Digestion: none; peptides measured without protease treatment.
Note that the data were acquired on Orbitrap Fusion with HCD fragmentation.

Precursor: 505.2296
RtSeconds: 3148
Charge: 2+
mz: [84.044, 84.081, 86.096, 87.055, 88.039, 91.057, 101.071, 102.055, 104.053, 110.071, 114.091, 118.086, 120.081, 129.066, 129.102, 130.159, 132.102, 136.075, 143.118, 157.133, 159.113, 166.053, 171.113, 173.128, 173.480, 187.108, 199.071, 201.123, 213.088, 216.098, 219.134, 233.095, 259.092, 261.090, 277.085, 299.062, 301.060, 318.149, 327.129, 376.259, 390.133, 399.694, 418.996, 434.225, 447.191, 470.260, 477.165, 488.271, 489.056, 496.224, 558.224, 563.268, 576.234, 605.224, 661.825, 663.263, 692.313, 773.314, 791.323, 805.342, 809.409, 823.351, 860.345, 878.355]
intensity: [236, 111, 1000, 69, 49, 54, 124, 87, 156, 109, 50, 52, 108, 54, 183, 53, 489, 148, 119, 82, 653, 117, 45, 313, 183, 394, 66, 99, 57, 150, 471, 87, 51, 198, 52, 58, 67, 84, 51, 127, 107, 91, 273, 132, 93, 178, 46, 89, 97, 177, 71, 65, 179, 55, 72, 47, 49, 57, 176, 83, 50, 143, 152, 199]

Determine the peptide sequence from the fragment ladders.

Precursor at m/z 505.2296 and 2+, hence neutral mass 1008.445 Da.

From the C-terminus, the y series, with water plus one proton (19.018) as its origin:
y1 132.102: +113.084 = L/I
y2 219.134: +87.032 = S
y4 434.225: +215.091 = a gap that may be N + T, or Q + S (this step gives no order)
y5 563.268: +129.043 = E
y6 692.313: +129.045 = E
y7 823.351: +131.038 = M
MH+ minus the last y ion: 186.10 = a gap that may be S + V (this step gives no order)

b series from the N-terminal end, starting value H+ (1.007):
b2 187.108: +186.101 = a gap that may be S + V (this step gives no order)
b3 318.149: +131.041 = M
b4 447.191: +129.042 = E
b5 576.234: +129.043 = E
b6 663.263: +87.029 = S
b7 791.323: +128.060 = Q
b8 878.355: +87.032 = S
From the final b ion to the whole peptide (MH+ minus water): 113.09 = L/I

That gives <gap 186.101>MEESQSL; these steps do not settle the rest. Each L may be isoleucine.

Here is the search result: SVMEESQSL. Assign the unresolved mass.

186.101 = SV (calculated 186.100)
The peptide's calculated mass is 1008.443 Da.

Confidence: 0.99
Explained peaks:
84.044 → imm(E-H2O)
86.096 → imm(L/I)
101.071 → imm(Q)
102.055 → imm(E)
104.053 → imm(M)
114.091 → y1-H2O
132.102 → y1
159.113 → a2
187.108 → b2
201.123 → y2-H2O
216.098 → SQ internal
219.134 → y2
233.095 → ME-CO internal
259.092 → EE internal
261.090 → ME internal
318.149 → b3
390.133 → MEE internal
434.225 → y4
447.191 → b4
477.165 → MEES internal
496.224 → p-H2O++
558.224 → b5-H2O
563.268 → y5
576.234 → b5
663.263 → b6
692.313 → y6
773.314 → b7-H2O
791.323 → b7
805.342 → y7-H2O
823.351 → y7
860.345 → b8-H2O
878.355 → b8